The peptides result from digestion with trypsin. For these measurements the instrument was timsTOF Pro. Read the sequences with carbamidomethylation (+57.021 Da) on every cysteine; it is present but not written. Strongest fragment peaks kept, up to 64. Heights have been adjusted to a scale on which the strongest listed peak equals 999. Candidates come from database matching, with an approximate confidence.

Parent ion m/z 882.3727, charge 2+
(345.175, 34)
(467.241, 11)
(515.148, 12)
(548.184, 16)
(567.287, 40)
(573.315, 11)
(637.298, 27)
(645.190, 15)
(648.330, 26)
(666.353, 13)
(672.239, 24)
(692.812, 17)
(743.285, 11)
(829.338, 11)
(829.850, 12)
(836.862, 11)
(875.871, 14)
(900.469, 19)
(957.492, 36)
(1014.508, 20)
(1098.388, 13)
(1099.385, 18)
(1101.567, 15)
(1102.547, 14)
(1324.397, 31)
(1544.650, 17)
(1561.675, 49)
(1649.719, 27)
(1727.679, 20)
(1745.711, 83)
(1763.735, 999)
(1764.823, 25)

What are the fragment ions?
mz,ion
567.287,y4
637.298,y12^2+
645.190,b6-18
666.353,y5
692.812,y13-17^2+
900.469,y7
957.492,y8
1014.508,y9
1098.388,b11
1544.650,y14-17
1561.675,y14
1763.735,p

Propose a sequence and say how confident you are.
DSCQGDSGGPHVTQYR (prob. 0.99)

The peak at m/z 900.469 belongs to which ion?
The peak at m/z 900.469 is assigned to y7, which represents the last 7 residues (PHVTQYR), charge 1+.

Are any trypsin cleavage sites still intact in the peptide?
Zero missed sites.

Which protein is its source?
Coagulation factor IX (f9b, A0A8K9WUL4, Oncorhynchus mykiss), residues 456 to 471; it is shared, with other genes numbering 1.